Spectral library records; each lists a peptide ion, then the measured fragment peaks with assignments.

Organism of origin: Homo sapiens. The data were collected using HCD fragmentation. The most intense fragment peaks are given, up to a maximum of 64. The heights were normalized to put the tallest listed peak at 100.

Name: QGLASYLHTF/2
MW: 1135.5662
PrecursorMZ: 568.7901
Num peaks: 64
84.045 13 immonium Q-NH3
84.081 9
86.097 100 immonium L/I
101.071 18 a1
110.071 62 immonium H
120.081 36 immonium F
129.066 3
129.102 22
130.065 3
136.075 15 immonium Y
141.065 8 internal-AS-H2O
143.117 3 internal-GL-CO
157.133 3 internal-LA-CO
158.092 6 a2
159.076 3 internal-AS
159.091 3
166.086 30 y1
168.077 19 b2-H2O
169.060 7 b2-NH3
171.113 3 internal-GL
175.118 6
183.150 3
185.128 3 internal-LA
186.087 18 b2
201.123 3
239.113 14 internal-HT
251.149 12 internal-LH
254.149 18
267.134 12 y2
281.160 3 b3-H2O
282.144 28 b3-NH3
299.171 19 b3
325.187 7
352.197 7 b4-H2O
353.180 5 b4-NH3
386.181 27 y3-H2O
404.192 30 y3
414.213 3 internal-YLH
422.202 6
426.721 13 b8-H2O++
428.175 3
453.209 3
477.242 9 b9-H2O++
499.265 9 y4-H2O
501.243 7 internal-SYLH
517.277 7 y4
544.286 6
550.777 15
559.783 9 parent-H2O++
572.281 7
584.281 9
602.294 12 b6-H2O
663.347 14
673.328 3
680.337 9 y5
715.377 21 b7-H2O
749.359 10 y6-H2O
767.376 16 y6
768.369 6
820.395 9 y7-H2O
838.409 12 y7
898.512 3
951.484 3 y8
990.488 3
Match probability: 0.99

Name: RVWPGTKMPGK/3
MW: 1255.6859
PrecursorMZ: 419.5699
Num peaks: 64
100.076 5
104.053 7 immonium M
110.072 17
112.087 5 immonium R-NH3
120.081 10
129.103 100 y1-H2O
130.066 8
130.087 35 y1-NH3
136.076 22
147.113 34 y1
149.024 14
155.081 6 internal-PG
157.108 4
159.092 17 immonium W
173.093 14
173.128 5
175.119 4
186.124 5 y2-H2O
197.130 5
204.135 13 y2
207.113 9
207.634 17
221.632 9 b3++
228.183 7 a2
256.160 16
256.180 8 b2
263.187 6
283.177 8 y3-H2O
301.188 44 y3
362.215 10
370.232 14
377.224 17
385.773 6
395.895 5
397.183 4
399.222 5 y8-H2O++
404.237 7 b7-H2O++
408.226 9 y8++
413.225 5
413.567 22 parent-H2O+++
414.258 10 a3
432.228 15 y4
442.257 51 b3
443.277 10
443.786 5
450.741 7
469.758 17 b8-H2O++
478.761 8 b8++
517.804 7
518.297 5
542.818 7
555.799 4 b10++
560.322 6 y5
564.805 5
596.332 14 b5
603.380 7
661.366 5 y6
669.388 6 a6
679.368 6 b6-H2O
697.379 10 b6
718.394 9 y7
815.443 4 y8
825.468 5 b7
956.514 5 b8
Match probability: 0.99

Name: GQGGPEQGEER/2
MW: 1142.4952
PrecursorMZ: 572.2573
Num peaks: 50
129.066 10
129.103 4
131.586 2
134.117 2
141.066 3
152.035 5
155.083 2 internal-GP
156.787 2
169.061 19 b2-NH3
175.119 6 y1
186.088 31 b2
198.089 2
207.045 5
216.354 2
225.501 2
226.084 5 b3-NH3
227.104 5 internal-PE
233.013 2
243.110 6 b3
255.110 2
265.094 3
283.105 6 b4-NH3
304.163 19 y2
309.397 3
327.715 3
345.506 3
349.824 3
355.160 4 internal-PEQ
383.774 3
389.246 4
413.685 3 y7-H2O++
416.174 4
422.694 29 y7++
472.860 3
490.227 37 y4
509.206 4
537.223 4
537.715 4
546.227 17
554.736 6
555.240 6
563.744 6 parent-NH3++
590.835 5
601.262 11 y5-NH3
618.286 22 y5
619.277 3
747.331 14 y6
844.383 41 y7
901.398 23 y8
958.425 100 y9
Match probability: 0.99